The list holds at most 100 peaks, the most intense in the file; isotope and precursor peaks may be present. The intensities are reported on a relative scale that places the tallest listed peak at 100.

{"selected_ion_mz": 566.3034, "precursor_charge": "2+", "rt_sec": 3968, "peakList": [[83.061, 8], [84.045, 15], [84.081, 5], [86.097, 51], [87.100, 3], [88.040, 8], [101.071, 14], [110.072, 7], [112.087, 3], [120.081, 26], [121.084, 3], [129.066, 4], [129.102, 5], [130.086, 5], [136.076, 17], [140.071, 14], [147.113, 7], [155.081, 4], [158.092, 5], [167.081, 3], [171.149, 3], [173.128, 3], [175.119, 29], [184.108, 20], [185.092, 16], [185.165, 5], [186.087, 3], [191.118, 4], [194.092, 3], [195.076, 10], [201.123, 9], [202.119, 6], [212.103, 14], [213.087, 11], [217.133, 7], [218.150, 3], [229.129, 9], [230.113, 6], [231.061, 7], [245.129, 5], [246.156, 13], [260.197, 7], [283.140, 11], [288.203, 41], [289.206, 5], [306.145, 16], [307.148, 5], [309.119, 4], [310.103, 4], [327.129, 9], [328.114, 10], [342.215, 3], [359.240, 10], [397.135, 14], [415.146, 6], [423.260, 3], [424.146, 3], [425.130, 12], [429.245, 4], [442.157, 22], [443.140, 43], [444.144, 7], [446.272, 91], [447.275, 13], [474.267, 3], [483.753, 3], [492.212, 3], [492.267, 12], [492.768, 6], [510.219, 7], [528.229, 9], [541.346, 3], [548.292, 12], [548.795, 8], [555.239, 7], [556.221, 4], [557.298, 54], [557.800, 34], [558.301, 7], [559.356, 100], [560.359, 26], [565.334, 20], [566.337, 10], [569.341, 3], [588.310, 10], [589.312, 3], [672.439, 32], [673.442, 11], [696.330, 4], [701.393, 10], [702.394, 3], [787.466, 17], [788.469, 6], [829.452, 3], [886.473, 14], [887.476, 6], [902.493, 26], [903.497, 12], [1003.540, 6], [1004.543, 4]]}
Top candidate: QTDDIISIAR - confident, 99%
Elemental formula: C47H82N14O18
Theoretical neutral mass: 1130.5932 Da
Mass error: -0.8 ppm
Bonds covered: 9 of 9
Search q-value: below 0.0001
Observed mass: 1130.592 Da
Residues whose order the peaks leave open: none
Fragment annotation: 175.119 y1 +R, 246.156 y2 +A, 359.240 y3 +I, 446.272 y4 +S, 559.356 y5 +I, 672.439 y6 +I, 787.466 y7 +D, 902.493 y8 +D, 1003.540 y9 +T, 230.113 b2 +QT, 158.092 y1-NH3, 229.129 y2-NH3, 342.215 y3-NH3, 429.245 y4-NH3, 541.346 y5-H2O, 212.103 b2-H2O, 213.087 b2-NH3, 327.129 b3-H2O, 328.114 b3-NH3, 442.157 b4-H2O, 443.140 b4-NH3, 555.239 b5-H2O, 556.221 b5-NH3, 101.071 a1, 202.119 a2, 557.298 precursor-H2O^2, 173.128 internal-IS-CO, 201.123 internal-IS, 231.061 internal-DD, 84.045 immonium Q-NH3, 86.097 immonium L/I, 88.040 immonium D, 112.087 immonium R-NH3, 87.100 immonium L/I M+1, 444.144 b4-NH3 M+1, 447.275 y4 M+1, 557.800 precursor-H2O^2 M+1, 558.301 precursor-H2O^2 M+2, 560.359 y5 M+1, 673.442 y6 M+1, 788.469 y7 M+1, 903.497 y8 M+1, 1004.543 y9 M+1

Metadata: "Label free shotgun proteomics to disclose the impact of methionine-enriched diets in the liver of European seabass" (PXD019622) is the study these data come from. Material from Dicentrarchus labrax was analysed. Sample conditions: material: liver; time: 85 days of feeding. Digestion of the proteins employed trypsin. Spectrometer: Q Exactive.